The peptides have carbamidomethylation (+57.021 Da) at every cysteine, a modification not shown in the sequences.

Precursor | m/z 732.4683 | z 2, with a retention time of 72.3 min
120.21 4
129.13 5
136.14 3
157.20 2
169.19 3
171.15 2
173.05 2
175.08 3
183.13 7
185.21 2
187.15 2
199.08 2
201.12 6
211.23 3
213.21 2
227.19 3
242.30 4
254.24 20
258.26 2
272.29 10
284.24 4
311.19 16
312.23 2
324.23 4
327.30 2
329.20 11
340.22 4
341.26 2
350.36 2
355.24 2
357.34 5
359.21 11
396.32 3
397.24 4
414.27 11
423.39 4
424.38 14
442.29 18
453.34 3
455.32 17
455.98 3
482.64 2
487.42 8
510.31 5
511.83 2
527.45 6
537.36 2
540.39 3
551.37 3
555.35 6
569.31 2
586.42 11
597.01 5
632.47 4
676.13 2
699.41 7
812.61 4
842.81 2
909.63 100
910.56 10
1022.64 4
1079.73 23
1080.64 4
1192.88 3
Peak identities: y8 at 909.63 | y10 at 1079.73 | b3-H2O at 254.24 | b5 at 442.29 | y8^2+ at 455.32 | b5-H2O at 424.38 | y5 at 586.42 | y3 at 359.21 | a5 at 414.27 | y8 isotope at 910.56 | b3 at 272.29 | y4 at 487.42 | b2-H2O at 183.13 | y6 at 699.41 | b6 at 555.35 | b2 at 201.12 | a6 at 527.45 | a4 at 357.34 | y11^2+ at 597.01 | y12^2+ at 632.47 | y7 at 812.61 | y9 at 1022.64 | y10 isotope at 1080.64 | y1 at 175.08 | y11 at 1192.88 | y10^2+ at 540.39 | b6-H2O at 537.36 | y13^2+ at 676.13 | y5-NH3 at 569.31 | y9^2+ at 511.83 | y1-H2O at 157.20
Match: ISALGLPLIVKPSR - confident, 99%
Chemical formula: C68H122N18O17
Monoisotopic mass: 1462.9235 Da
Intensity explained: 73%
Bond coverage: 12 of 13
Precursor neutral mass: 1462.922 Da

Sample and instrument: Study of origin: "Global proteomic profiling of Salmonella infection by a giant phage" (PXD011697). Conditions of this sample: organism: Salmonella enterica serovar Typhimurium; material: cells; medium: M9CA medium with glucose. Proteins were proteolysed with trypsin. Instrument of acquisition: Orbitrap Fusion Lumos. The fragment scans are low resolution (about ±0.5 m/z).